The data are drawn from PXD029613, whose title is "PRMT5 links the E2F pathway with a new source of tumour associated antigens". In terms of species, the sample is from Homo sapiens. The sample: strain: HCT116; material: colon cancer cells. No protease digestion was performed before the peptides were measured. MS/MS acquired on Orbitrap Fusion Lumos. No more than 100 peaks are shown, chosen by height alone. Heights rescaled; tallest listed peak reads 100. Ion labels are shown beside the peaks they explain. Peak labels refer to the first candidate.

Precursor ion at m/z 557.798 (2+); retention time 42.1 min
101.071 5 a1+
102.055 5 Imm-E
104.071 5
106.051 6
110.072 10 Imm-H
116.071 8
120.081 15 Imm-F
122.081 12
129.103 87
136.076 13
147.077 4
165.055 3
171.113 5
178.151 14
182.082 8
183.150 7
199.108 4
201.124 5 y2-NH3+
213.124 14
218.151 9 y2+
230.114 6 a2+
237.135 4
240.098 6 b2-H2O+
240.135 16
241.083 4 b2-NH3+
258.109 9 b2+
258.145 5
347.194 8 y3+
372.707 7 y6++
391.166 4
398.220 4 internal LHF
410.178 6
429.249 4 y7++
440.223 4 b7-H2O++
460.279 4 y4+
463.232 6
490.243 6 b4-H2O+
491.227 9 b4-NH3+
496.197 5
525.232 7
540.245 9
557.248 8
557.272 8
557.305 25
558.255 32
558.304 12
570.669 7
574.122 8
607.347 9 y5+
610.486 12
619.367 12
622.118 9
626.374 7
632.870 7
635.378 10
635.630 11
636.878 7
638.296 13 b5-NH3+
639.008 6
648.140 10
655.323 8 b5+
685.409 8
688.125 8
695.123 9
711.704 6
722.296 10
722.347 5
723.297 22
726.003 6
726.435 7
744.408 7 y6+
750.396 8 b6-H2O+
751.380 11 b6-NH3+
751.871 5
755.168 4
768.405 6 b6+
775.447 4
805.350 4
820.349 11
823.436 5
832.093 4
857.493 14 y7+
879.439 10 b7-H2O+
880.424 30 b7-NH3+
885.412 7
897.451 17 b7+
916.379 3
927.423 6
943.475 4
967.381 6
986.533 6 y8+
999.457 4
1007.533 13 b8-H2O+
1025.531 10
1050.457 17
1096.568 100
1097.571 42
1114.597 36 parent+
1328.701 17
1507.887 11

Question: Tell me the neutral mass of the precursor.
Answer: First m/z − 1.00728, then × 2: 1113.581 Da.

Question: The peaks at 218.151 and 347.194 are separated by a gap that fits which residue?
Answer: Spacing 129.043 -> glutamate (E), residue mass 129.043.

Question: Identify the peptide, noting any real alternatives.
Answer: QELHFIEKA, 99%